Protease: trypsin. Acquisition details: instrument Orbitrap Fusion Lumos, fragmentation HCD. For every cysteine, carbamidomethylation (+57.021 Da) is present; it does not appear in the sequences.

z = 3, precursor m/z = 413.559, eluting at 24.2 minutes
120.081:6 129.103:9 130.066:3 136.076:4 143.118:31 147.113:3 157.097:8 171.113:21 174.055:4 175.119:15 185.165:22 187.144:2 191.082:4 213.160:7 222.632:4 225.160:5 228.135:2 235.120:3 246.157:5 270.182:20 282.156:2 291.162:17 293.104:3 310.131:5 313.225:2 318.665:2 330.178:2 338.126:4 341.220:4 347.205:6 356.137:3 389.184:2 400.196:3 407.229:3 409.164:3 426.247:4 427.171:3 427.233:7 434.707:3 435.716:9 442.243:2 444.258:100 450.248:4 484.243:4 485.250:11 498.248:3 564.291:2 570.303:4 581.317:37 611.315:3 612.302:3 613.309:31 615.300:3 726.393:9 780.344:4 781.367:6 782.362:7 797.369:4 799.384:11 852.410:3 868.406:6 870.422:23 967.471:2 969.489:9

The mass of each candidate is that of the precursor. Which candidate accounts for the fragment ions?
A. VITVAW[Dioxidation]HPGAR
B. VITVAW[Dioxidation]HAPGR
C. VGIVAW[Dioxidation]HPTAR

VGIVAW[Dioxidation]HPTAR, option C.

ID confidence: 90%
Fragment matches: 129.103 = a_2, 143.118 = internal GI-CO, 157.097 = b_2, 171.113 = internal GI, 175.119 = y_1, 185.165 = internal IV-CO, 213.160 = internal IV, 222.632 = y_4++, 235.120 = internal HP, 246.157 = y_2, 270.182 = b_3, 282.156 = y_5-H2O++, 291.162 = y_5++, 330.178 = y_3-NH3, 341.220 = internal GIVA, 347.205 = y_3, 356.137 = internal W[Dioxidation]H, 389.184 = internal VAW[Dioxidation], 400.196 = y_6++, 426.247 = y_4-H2O, 427.171 = internal AW[Dioxidation]H, 427.233 = y_4-NH3, 435.716 = y_7++, 444.258 = y_4, 485.250 = y_8++, 564.291 = y_5-NH3, 570.303 = y_10++, 581.317 = y_5, 782.362 = y_6-NH3, 799.384 = y_6, 852.410 = y_7-H2O, 870.422 = y_7, 969.489 = y_8